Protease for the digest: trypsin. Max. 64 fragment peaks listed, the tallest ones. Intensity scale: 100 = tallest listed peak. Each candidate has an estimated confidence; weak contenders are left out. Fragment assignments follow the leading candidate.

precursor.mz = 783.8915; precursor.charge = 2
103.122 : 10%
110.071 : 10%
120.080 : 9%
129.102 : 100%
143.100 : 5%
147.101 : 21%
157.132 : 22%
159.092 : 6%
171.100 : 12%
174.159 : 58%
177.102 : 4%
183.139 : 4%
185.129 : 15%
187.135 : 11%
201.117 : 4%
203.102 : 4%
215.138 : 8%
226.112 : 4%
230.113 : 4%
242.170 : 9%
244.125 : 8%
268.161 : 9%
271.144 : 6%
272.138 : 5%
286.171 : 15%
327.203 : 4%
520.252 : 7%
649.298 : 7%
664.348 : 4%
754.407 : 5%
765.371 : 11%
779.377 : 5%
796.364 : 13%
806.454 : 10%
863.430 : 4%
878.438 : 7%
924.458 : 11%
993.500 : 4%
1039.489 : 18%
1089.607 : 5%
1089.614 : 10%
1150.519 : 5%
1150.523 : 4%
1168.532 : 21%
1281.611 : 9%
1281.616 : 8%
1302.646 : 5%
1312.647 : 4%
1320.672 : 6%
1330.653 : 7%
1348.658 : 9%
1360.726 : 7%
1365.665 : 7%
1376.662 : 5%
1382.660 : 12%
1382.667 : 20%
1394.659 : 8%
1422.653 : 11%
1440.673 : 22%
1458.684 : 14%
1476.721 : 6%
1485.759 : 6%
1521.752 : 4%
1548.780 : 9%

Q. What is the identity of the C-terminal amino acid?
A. K = lysine.

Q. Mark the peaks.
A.
- 120.08: immonium F
- 129.10: y1-H2O
- 157.13: a2
- 185.13: b2
- 268.16: b3-H2O
- 520.25: y5
- 649.30: y6
- 754.41: b7-NH3
- 796.36: y7
- 924.46: y8
- 1039.49: y9
- 1150.52: y10-H2O
- 1168.53: y10
- 1281.62: y11
- 1382.66: y12

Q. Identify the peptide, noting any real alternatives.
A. AITLEDKFENMGAK
Conf.: confident, 99%

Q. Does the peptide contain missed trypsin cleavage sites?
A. missed=1; after K7.

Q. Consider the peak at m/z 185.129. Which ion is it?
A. Identity of m/z 185.129: b2 - the first 2 residues (AI), charge 1+.